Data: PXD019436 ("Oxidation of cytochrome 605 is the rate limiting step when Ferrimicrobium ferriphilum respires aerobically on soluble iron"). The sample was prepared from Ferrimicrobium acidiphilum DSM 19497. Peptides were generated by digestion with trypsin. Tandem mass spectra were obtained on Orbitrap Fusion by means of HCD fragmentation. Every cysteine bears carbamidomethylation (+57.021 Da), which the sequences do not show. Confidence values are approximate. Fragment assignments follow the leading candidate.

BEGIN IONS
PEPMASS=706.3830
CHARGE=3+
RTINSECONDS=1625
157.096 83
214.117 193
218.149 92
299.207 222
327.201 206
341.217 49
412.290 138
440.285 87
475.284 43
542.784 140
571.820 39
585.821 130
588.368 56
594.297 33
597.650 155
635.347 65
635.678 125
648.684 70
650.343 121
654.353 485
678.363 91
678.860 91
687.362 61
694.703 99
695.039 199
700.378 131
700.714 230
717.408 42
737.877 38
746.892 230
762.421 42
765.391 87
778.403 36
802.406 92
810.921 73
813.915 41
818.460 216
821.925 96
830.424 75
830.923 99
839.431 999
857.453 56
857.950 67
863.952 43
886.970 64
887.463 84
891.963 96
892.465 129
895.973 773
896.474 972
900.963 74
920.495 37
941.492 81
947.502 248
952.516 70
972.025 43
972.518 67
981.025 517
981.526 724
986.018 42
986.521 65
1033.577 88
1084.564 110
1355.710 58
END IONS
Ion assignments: 218.149 y(2)+ +AK, 475.284 y(5)+ +ASV, 588.368 y(6)+ +I, 717.408 y(7)+ +E, 818.460 y(8)+ +T, 947.502 y(9)+ +E, 1084.564 y(10)+ +H, 542.784 y(10)++, 1355.710 y(13)+ +GTI, 678.363 y(13)++, 746.892 y(14)++ +H, 810.921 y(15)++ +Q, 839.431 y(16)++ +G, 895.973 y(17)++ +L, 952.516 y(18)++ +L, 635.347 y(18)+++, 981.025 y(19)++ +G, 654.353 y(19)+++, 157.096 b(2)+ +GV, 214.117 b(3)+ +G, 327.201 b(4)+ +L, 440.285 b(5)+ +L, 762.421 b(8)+ +GQH, 920.495 b(10)+ +GT, 1033.577 b(11)+ +I, 585.821 b(12)++ +H, 650.343 b(13)++ +E, 765.391 b(15)++ +TE, 821.925 b(16)++ +I, 857.453 b(17)++ +A, 900.963 b(18)++ +S, 986.018 b(20)++ +VA, 299.207 y(3)-H2O+, 737.877 y(14)-H2O++, 830.424 y(16)-H2O++, 830.923 y(16)-NH3++, 886.970 y(17)-H2O++, 887.463 y(17)-NH3++, 972.025 y(19)-H2O++, 972.518 y(19)-NH3++, 802.406 b(9)-NH3+, 891.963 b(18)-H2O++, 892.465 b(18)-NH3++, 941.492 b(19)-H2O++, 412.290 a(5)+, 700.378 precursor-H2O+++, 700.714 precursor-NH3+++, 341.217 internal-GLLG, 635.678 y(18)+++ isotope, 678.860 y(13)++ isotope, 857.950 b(17)++ isotope, 896.474 y(17)++ isotope, 981.526 y(19)++ isotope, 986.521 b(20)++ isotope
Interpretation: GVGLLGQHGTIHETEIASVAK
Probability correct: 99%
Modified residues: none | Matched intensity: 92% | Cleavages seen: 18 of 20 | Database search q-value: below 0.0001 | Protein match: D-alanyl-D-alanine carboxypeptidase (FEAC_08450, A0A0D8FWD0) | Position in protein: 88-108 | Protein's organism: Ferrimicrobium acidiphilum | Measured neutral mass: 2116.127 Da | Stretches of unproven order: G1-V2, G9-T10